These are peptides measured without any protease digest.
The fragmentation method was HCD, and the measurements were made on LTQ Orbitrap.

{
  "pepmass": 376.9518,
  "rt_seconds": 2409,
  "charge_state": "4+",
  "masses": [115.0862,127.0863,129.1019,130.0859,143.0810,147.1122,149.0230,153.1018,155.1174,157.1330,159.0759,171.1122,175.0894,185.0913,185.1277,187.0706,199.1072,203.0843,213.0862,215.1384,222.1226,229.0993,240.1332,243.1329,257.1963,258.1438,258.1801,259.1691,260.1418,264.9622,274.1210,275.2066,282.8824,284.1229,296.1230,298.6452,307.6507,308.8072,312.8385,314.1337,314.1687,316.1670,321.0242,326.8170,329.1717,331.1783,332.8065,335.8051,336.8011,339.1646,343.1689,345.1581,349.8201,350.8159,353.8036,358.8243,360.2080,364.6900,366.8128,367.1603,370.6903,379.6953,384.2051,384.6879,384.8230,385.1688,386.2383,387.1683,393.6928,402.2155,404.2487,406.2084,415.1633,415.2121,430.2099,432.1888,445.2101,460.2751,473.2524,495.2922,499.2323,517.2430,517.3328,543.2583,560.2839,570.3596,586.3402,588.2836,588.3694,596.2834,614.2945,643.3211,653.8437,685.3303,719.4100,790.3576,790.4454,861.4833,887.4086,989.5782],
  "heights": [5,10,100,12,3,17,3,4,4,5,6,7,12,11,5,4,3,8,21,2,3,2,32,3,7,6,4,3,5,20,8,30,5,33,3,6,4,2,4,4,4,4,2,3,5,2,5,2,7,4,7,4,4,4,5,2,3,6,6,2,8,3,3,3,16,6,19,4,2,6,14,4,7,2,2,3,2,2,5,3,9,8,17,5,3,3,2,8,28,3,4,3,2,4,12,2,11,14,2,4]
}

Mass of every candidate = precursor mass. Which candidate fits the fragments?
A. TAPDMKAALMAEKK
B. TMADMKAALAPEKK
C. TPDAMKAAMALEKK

(C)
Matching b and y ions: 11 for A, 3 for B and 17 for C.

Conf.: 99%
Peaks accounted for: y1-H2O at 129.10, y1-NH3 at 130.09, y1 at 147.11, a2 at 171.11, b2 at 199.11, y2-H2O at 257.20, y2-NH3 at 258.18, y4²⁺ at 259.17, int(AAM) at 274.12, y2 at 275.21, int(PDA) at 284.12, b3-H2O at 296.12, b3 at 314.13, int(ALE) at 314.17, int(MAL) at 316.17, int(AMK) at 331.18, int(AAMA) at 345.16, y6²⁺ at 360.21, b4-H2O at 367.16, b8-H2O²⁺ at 384.69, b4 at 385.17, y3-H2O at 386.24, b8²⁺ at 393.69, int(AMKA) at 402.22, y3 at 404.25, int(PDAM) at 415.16, int(MALE) at 445.21, y9²⁺ at 495.29, y4 at 517.33, int(PDAMK) at 543.26, y5-H2O at 570.36, y5 at 588.37, int(PDAMKA) at 614.29, y12²⁺ at 653.84, y6 at 719.41, y7 at 790.45, y8 at 861.48, y9 at 989.58